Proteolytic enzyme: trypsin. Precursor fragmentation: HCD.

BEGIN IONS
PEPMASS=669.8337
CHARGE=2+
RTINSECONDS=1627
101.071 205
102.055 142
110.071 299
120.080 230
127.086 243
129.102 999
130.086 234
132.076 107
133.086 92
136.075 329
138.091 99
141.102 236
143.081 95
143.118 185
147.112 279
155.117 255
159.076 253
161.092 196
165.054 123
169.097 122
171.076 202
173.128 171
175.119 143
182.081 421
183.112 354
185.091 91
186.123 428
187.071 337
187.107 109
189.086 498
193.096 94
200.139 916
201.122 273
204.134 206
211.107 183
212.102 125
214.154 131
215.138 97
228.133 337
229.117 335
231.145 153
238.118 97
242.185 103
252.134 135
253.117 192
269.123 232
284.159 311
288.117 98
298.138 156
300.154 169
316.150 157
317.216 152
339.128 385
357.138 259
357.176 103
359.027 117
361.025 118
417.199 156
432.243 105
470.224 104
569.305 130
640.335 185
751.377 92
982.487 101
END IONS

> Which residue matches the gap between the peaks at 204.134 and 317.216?
Peak-to-peak difference 113.082; matches leucine or isoleucine (L/I), residue mass 113.084.

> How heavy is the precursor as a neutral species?
1337.653 Da, calculated as (m/z − 1.00728) × 2.

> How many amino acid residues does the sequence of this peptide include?
A total of 12 residues.

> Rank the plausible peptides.
NLEDVQAHDLGK (confident, 99%)

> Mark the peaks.
y1-18	129.102
a2	200.139
y2-18	186.123
b2	228.133
immonium H	110.071
y1	147.112
y1-17	130.086
y2	204.134
immonium Q	101.071
y6	640.335
b2-17	211.107
y3	317.216
immonium E	102.055
y5	569.305
y2-17	187.107
y4	432.243
b3	357.176
y9	982.487
y7-17	751.377

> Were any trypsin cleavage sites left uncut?
Count: 0.

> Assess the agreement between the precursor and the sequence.
Computed m/z 669.8360, giving -3.5 ppm error.

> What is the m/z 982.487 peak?
m/z 982.487, ion y9, the last 9 residues (DVQAHDLGK), charge 1+.